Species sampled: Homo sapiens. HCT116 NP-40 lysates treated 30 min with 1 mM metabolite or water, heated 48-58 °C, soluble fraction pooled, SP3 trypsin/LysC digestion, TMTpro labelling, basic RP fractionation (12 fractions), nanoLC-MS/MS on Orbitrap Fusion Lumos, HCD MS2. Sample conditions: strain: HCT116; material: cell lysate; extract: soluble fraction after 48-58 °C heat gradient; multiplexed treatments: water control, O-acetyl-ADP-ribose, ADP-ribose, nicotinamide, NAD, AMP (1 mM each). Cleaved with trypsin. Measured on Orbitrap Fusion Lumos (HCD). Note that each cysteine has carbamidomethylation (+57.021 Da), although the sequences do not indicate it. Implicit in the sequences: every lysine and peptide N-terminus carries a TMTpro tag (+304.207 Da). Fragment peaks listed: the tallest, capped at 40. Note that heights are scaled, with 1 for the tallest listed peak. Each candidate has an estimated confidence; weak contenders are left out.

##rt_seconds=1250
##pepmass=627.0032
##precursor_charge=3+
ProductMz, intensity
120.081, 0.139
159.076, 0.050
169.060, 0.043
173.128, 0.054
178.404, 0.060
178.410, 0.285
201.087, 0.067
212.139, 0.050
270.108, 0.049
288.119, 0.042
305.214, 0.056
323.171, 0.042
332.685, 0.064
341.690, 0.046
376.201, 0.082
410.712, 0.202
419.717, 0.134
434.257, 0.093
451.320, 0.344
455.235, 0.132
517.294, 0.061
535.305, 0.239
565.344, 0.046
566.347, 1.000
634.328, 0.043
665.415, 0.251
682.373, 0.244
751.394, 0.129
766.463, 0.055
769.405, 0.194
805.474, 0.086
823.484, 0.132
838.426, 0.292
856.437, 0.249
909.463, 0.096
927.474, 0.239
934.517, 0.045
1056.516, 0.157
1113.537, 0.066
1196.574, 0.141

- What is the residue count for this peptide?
  Residues: 12.

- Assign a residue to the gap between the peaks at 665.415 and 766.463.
  The observed gap, 101.048, agrees with the residue mass of threonine (T), 101.048.

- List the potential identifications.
  ETFSSAEGTVDK
Confidence in the match: 99%
Other contenders: -

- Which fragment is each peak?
  y(1) +K at 451.320; y(2) +D at 566.347; y(3) +V at 665.415; y(4) +T at 766.463; y(5) +G at 823.484; b(1) +E at 434.257; b(2) +T at 535.305; b(3) +F at 682.373; b(4) +S at 769.405; b(5) +S at 856.437; b(6) +A at 927.474; b(7) +E at 1056.516; b(8) +G at 1113.537; y(5)-H2O at 805.474; y(6)-H2O at 934.517; b(2)-H2O at 517.294; b(4)-H2O at 751.394; b(5)-H2O at 838.426; b(6)-H2O at 909.463; b(9)-H2O at 1196.574; internal SA at 159.076; internal AE at 201.087; internal SAE-H2O at 270.108; internal SAE at 288.119; imm F at 120.081; tag ion at 305.214

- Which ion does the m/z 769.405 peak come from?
  m/z 769.405 is assigned as b(4), that is, the first 4 residues (ETFS), charge 1+.

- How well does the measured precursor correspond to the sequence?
  Computed m/z 627.0029, giving +0.5 ppm error.